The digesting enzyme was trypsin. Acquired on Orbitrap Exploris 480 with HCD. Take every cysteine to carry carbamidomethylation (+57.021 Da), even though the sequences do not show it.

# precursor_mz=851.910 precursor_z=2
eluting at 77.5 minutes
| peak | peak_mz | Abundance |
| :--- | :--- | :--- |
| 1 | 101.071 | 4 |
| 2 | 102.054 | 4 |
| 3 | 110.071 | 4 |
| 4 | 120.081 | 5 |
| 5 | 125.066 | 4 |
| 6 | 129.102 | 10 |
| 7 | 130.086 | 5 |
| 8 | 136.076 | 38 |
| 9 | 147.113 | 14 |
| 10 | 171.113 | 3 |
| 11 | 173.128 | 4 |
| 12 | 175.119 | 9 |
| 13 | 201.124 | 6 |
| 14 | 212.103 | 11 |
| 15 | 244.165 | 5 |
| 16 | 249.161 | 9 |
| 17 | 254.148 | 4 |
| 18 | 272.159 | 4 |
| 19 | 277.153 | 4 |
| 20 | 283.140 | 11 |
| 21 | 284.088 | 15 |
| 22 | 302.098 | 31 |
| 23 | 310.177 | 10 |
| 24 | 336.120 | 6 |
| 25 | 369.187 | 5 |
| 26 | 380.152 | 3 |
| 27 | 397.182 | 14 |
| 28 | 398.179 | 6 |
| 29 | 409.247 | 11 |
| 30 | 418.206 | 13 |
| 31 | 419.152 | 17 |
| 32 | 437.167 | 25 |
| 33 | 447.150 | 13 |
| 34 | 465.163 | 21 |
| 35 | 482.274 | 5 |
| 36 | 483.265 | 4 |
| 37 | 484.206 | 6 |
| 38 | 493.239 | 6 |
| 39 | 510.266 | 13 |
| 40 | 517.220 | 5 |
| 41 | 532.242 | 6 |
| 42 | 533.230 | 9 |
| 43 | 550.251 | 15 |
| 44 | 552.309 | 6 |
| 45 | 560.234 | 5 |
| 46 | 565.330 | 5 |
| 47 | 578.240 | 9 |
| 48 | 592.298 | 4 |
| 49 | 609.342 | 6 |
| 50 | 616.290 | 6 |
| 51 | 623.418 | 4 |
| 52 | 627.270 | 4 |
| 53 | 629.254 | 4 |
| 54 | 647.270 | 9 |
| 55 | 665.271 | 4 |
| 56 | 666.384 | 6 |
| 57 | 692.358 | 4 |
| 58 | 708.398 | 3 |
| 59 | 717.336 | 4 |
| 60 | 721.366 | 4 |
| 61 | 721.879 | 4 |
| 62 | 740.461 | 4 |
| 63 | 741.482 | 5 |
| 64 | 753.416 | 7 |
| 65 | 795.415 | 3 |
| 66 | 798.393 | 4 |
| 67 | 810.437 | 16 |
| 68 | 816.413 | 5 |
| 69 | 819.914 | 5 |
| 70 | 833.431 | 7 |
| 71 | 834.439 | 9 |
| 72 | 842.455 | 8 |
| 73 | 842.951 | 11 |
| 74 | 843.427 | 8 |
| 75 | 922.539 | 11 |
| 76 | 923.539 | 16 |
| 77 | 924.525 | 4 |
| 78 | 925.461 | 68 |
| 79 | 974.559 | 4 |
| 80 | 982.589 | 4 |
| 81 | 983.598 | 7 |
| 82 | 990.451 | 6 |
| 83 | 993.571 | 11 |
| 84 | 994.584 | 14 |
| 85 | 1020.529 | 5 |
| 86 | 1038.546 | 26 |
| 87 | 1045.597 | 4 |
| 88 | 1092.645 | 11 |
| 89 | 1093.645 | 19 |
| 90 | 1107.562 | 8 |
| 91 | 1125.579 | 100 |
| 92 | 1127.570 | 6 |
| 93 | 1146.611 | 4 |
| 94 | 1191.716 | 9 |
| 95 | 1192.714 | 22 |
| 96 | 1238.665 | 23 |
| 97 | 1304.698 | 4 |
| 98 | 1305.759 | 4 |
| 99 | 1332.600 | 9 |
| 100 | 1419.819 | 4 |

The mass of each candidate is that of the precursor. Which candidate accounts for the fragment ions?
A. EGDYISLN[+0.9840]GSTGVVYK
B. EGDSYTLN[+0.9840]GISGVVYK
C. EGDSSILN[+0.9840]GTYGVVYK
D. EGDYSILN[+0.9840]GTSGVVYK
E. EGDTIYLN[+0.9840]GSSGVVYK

EGDYISLN[+0.9840]GSTGVVYK, labeled A. b and y ions with a match: 15 for A, 5 for B, 5 for C, 12 for D and 5 for E.

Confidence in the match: confident, 99%
Explained peaks: 102.054 [a1], 129.102 [y1-H2O], 130.086 [y1-NH3], 136.076 [imm. Y], 147.113 [y1], 173.128 [IS-CO internal], 201.124 [IS internal], 249.161 [YI-CO internal], 277.153 [YI internal], 284.088 [b3-H2O], 302.098 [b3], 310.177 [y2], 336.120 [GDY internal], 409.247 [y3], 437.167 [a4], 447.150 [b4-H2O], 465.163 [b4], 550.251 [a5], 560.234 [b5-H2O], 565.330 [y5], 578.240 [b5], 647.270 [b6-H2O], 665.271 [b6], 666.384 [y6], 692.358 [y13-H2O++], 753.416 [y7], 810.437 [y8], 925.461 [y9], 1020.529 [y10-H2O], 1038.546 [y10], 1107.562 [y11-H2O], 1125.579 [y11], 1238.665 [y12]